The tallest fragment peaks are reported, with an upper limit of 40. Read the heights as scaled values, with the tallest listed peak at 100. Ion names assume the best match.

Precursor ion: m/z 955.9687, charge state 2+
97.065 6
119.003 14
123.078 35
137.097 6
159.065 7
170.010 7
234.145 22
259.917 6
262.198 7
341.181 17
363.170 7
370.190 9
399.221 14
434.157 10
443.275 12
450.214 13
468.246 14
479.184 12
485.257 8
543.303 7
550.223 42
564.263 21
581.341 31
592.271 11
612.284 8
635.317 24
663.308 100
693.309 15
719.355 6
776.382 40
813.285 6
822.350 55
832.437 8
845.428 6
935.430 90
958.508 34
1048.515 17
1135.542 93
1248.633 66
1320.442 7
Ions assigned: 234.15 (y2 +SK); 450.21 (y4 +SE); 564.26 (y5 +N); 693.31 (y6 +E); 822.35 (y7 +E); 935.43 (y8 +I); 1048.52 (y9 +I); 1135.54 (y10 +S); 1248.63 (y11 +I); 399.22 (b4); 550.22 (b5 +C[Trioxidation]); 663.31 (b6 +I); 776.38 (b7 +I); 958.51 (b9-H2O); 479.18 (internal IVDC[Trioxidation]); 485.26 (internal IIEE)
ID: AIVDC[Trioxidation]IISIIEENSESK
Reliability: 0.90
Formula: C79H135N19O33S | Matched intensity: 70% | From protein: Coatomer subunit gamma-1 (COPG1, Q9Y678) | Organism: Homo sapiens

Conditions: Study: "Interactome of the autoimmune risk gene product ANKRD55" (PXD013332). Material from Homo sapiens was analysed. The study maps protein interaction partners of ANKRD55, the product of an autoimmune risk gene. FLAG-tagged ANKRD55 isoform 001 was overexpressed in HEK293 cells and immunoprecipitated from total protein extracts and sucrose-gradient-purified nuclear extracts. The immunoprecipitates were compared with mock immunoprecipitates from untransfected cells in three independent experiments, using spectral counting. Sample conditions: strain: HEK293; material: cells; genotype: overexpression of FLAG-ANKRD55 isoform 001; extract: total protein extract, FLAG immunoprecipitate; method: nanoLC-MS/MS, LTQ Orbitrap XL, DDA CID. Digest: trypsin. Acquired with CID fragmentation.